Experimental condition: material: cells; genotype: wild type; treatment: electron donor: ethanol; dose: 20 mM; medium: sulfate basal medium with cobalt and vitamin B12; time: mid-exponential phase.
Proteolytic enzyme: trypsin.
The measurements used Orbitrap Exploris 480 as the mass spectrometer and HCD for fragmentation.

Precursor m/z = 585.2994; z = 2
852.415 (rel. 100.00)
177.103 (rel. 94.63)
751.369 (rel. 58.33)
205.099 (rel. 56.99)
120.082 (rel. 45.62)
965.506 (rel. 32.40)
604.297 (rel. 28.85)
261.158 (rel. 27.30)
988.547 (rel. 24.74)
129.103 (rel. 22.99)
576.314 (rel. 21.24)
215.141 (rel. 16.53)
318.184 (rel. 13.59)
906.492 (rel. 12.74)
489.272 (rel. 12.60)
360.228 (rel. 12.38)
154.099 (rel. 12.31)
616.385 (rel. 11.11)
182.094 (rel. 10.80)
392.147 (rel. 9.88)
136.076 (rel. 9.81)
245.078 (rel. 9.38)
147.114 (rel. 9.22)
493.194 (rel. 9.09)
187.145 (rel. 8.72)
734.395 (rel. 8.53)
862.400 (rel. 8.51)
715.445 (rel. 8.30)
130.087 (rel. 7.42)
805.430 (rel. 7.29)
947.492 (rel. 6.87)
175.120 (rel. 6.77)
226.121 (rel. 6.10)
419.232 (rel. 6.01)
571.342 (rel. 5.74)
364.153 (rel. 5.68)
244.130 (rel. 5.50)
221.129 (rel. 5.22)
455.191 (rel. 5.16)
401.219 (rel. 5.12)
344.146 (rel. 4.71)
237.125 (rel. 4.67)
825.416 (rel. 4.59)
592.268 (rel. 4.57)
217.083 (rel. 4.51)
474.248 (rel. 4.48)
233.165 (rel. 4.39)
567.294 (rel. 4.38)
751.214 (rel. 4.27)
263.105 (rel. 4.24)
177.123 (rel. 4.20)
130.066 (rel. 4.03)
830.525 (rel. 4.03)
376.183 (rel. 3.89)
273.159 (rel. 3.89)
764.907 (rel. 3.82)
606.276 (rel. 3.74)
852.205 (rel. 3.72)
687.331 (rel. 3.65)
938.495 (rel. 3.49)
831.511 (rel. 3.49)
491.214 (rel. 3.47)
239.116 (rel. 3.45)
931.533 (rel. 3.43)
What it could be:
1. GFLTFDEVNK, 0.99
Chemical formula: C54H80N12O17; Calculated mass: 1168.5764 Da; Precursor error: +6.7 ppm; Backbone bonds with an ion: 8 of 9; Protein: RNA polymerase sigma factor SigA (sigA, A0A4P6I173); Location: 21-30; Residues the ladder does not order: G1-F2
Peaks accounted for: 120.08 imm F | 129.10 y(1)-18 | 130.09 y(1)-17 | 147.11 y(1) | 177.10 a(2) | 187.15 LT-28 internal | 205.10 b(2) | 215.14 LT internal | 217.08 DE-28 internal | 244.13 y(2)-17 | 245.08 DE internal | 261.16 y(2) | 263.11 FD internal | 318.18 b(3) | 344.15 DEV internal | 360.23 y(3) | 364.15 TFD internal | 376.18 y(6)^2 | 392.15 FDE internal | 401.22 b(4)-18 | 419.23 b(4) | 474.25 y(8)-18^2 | 489.27 y(4) | 491.21 FDEV internal | 493.19 TFDE internal | 604.30 y(5) | 751.37 y(6) | 852.42 y(7) | 947.49 y(8)-18 | 965.51 y(8)